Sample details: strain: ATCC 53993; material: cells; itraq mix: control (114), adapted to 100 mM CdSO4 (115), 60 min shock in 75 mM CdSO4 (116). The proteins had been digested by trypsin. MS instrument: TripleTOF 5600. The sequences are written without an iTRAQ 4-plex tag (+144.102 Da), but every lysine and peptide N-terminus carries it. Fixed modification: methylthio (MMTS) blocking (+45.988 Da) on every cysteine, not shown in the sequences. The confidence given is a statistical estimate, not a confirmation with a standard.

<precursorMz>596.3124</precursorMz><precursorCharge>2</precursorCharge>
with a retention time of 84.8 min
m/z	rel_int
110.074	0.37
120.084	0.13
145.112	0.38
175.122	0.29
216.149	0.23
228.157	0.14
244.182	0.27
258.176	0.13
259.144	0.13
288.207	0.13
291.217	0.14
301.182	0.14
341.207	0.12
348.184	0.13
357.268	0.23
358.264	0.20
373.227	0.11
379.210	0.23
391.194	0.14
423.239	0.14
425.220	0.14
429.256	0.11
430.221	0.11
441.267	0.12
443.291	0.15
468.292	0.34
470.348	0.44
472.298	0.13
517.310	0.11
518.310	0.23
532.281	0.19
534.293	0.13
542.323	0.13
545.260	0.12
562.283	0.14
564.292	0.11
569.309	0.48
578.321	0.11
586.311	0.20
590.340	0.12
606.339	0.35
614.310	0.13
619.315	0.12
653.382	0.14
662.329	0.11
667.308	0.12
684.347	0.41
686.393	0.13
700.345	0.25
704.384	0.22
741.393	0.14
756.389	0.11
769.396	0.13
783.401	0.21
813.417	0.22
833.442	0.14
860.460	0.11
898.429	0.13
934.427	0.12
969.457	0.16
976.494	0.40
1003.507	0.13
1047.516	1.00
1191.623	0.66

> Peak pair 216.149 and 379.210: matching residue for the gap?
Gap of 163.061 observed, consistent with residue mass 163.063 for tyrosine (Y).

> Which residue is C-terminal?
Arginine, i.e. R.

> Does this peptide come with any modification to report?
No, none to report.

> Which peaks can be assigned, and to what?
120.084: Imm-F
145.112: whole tag
175.122: y1
216.149: b1
259.144: y2-17
379.210: b2
423.239: y3
586.311: y4
606.339: b4
700.345: y5
769.396: b5
813.417: y6
976.494: y7

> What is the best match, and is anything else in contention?
1. AYLNYFTR (very strong, 99%)

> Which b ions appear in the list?
b1, b2, b4 and b5.

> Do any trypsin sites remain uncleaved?
None were missed.

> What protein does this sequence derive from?
Amino acid dehydrogenase (A4H96_04985, A0A179BJW0), residues 208 to 215 (shared; other genes: 1).